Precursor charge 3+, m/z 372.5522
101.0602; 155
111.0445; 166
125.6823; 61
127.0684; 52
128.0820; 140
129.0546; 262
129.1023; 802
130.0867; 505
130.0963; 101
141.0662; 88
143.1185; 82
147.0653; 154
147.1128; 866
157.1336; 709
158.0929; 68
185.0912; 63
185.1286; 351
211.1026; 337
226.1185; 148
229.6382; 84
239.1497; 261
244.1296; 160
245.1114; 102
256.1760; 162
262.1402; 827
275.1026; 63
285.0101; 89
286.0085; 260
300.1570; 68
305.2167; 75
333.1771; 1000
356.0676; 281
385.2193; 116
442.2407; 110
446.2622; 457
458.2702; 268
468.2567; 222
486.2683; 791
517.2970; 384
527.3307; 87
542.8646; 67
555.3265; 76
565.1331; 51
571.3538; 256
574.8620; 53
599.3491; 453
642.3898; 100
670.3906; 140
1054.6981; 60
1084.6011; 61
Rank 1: VRETLALADK [near certain]
Precursor error: +0.1 ppm | Share of listed intensity explained: 73% | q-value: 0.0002 | Precursor neutral mass: 1114.635 Da | Order not shown by the fragments: V1-R2
Ion assignments: 129.1023 = y1-H2O, 130.0867 = y1-NH3, 147.1128 = y1, 157.1336 = LA-CO internal, 185.1286 = LA internal, 239.1497 = b2-NH3, 244.1296 = y2-H2O, 245.1114 = y2-NH3, 256.1760 = b2, 262.1402 = y2, 300.1570 = LAD internal, 333.1771 = y3, 385.2193 = b3, 446.2622 = y4, 458.2702 = a4, 468.2567 = b4-H2O, 486.2683 = b4, 517.2970 = y5, 571.3538 = a5, 599.3491 = b5, 642.3898 = a6, 670.3906 = b6

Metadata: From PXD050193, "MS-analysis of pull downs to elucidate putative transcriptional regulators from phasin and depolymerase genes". Derived from Cupriavidus necator H16. The sample: strain: Re2058/pCB113 (derived from H16); material: promoter pull-down eluate from crude protein extract; medium: mineral salts medium with canola oil and urea; treatment: promoter DNA pull-down. Proteins were digested with trypsin. Spectrometer: Q Exactive HF. Multiply charged fragments may be listed at their singly charged m/z, since the data were charge-deconvoluted.